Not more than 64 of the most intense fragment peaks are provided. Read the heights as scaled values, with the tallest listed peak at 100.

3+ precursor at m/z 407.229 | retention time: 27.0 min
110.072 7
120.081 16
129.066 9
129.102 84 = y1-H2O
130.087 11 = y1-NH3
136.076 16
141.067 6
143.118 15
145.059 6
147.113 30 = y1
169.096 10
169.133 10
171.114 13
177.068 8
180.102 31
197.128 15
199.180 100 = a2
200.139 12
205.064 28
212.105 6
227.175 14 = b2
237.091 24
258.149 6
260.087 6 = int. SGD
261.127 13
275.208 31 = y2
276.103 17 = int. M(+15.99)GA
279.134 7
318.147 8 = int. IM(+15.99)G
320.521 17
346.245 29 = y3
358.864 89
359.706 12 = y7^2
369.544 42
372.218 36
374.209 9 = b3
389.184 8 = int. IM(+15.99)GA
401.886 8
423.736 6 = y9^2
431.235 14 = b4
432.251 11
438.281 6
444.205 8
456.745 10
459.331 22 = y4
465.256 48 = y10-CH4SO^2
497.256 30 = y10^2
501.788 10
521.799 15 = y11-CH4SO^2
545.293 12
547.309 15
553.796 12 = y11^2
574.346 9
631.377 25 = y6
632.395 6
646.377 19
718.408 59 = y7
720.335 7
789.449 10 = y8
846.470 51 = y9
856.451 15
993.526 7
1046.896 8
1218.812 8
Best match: IIM(+15.99)GASGDLAKK, 99%
Explained intensity: 52%
Backbone bonds with an ion: 10 of 11
Taxon: Homo sapiens
Precursor neutral mass: 1218.665 Da
Order not fixed by the main ion series: G7-D8

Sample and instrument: Species: Homo sapiens. Fragmented using HCD.